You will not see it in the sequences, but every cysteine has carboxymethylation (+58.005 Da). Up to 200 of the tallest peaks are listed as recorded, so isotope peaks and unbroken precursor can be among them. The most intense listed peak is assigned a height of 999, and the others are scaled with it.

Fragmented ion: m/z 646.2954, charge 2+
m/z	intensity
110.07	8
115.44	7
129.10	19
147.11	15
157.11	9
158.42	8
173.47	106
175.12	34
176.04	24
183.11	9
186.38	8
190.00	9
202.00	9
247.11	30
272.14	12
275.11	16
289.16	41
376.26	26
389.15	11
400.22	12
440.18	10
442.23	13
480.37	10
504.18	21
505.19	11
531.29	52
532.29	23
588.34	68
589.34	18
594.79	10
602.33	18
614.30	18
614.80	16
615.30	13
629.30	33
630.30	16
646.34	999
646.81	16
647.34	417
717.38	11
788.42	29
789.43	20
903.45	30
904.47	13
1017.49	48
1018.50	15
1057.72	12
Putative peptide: (fo)-M(ox)VNDAEPDTKK
Match confidence: 0.90
PTMs: formylation on the N-terminus and oxidation on M1; Elemental formula: C52H86N14O22S; Monoisotopic mass: 1290.5762 Da; Precursor error: +0.1 ppm; Protein: ATP-dependent RNA helicase DDX18 (DDX18, Q9NVP1); Residues: 117-127; Observed mass: 1290.576 Da
Identified fragments:
- y1-H2O, 129.10
- y1, 147.11
- b1, 176.04
- a2, 247.11
- b2, 275.11
- y3, 376.26
- b3, 389.15
- b4-CH4SO, 440.18
- internal PDTK, 442.23
- b4, 504.18
- b4+i, 505.19
- y5, 588.34
- y5+i, 589.34
- precursor-CH4SO^2, 614.30
- precursor-CH4SO^2+i, 614.80
- precursor-CH4SO^2+2i, 615.30
- y6, 717.38
- y7, 788.42
- y7+i, 789.43
- y8, 903.45
- y9, 1017.49
- y9+i, 1018.50

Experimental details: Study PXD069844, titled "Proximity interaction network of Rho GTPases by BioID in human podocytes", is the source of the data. This sample is of Homo sapiens origin. Sample conditions: material: immortalized podocytes, streptavidin pulldown; treatment: BioID bait Cdc42; genotype: wild type. Proteolysis was carried out with trypsin. Instrument for these spectra: Orbitrap Fusion.